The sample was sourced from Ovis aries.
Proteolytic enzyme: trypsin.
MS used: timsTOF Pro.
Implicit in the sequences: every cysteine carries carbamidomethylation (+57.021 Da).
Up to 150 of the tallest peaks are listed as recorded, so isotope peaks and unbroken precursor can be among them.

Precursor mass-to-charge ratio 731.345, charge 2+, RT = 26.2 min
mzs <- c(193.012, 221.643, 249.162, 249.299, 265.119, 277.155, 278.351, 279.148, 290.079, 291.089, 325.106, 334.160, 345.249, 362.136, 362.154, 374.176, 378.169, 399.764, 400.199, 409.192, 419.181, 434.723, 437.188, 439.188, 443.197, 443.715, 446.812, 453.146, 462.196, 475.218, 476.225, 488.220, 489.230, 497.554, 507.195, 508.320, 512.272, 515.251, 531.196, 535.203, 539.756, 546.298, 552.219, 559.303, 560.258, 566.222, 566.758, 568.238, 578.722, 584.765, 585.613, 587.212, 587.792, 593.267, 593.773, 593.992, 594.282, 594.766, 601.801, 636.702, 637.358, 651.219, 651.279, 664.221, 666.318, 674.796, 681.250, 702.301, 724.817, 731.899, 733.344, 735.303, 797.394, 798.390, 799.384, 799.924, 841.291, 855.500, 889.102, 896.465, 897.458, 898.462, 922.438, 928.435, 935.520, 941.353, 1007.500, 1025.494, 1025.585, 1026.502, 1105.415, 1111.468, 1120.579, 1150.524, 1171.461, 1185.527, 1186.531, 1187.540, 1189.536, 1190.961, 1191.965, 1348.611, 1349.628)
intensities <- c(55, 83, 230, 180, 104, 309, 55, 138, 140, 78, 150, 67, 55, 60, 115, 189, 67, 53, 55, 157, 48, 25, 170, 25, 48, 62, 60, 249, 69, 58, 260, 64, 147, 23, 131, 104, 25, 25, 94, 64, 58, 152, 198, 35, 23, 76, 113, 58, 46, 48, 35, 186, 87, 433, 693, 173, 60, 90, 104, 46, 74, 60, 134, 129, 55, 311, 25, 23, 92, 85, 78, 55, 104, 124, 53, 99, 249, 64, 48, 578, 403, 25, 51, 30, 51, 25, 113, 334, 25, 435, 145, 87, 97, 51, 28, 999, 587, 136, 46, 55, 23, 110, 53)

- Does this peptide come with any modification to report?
  None to report.

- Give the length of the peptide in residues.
  The peptide has 11 residues.

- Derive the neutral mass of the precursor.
  1460.675 Da, the result of (m/z minus 1.00728) times 2.

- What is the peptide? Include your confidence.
  * IYCEVCEYVVK | 0.99

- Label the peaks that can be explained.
  249.162  a2
277.155  b2
345.249  y3
409.192  a3
419.181  b3-H2O
437.188  b3
453.146  YCE internal
508.320  y4
566.222  b4
584.765  y9-NH3^2
593.267  y9^2
637.358  y5
674.796  y10^2
797.394  y6
896.465  y7
1007.500  y8-H2O
1025.494  y8
1185.527  y9
1186.531  y9 13C
1187.540  y9 13C2
1348.611  y10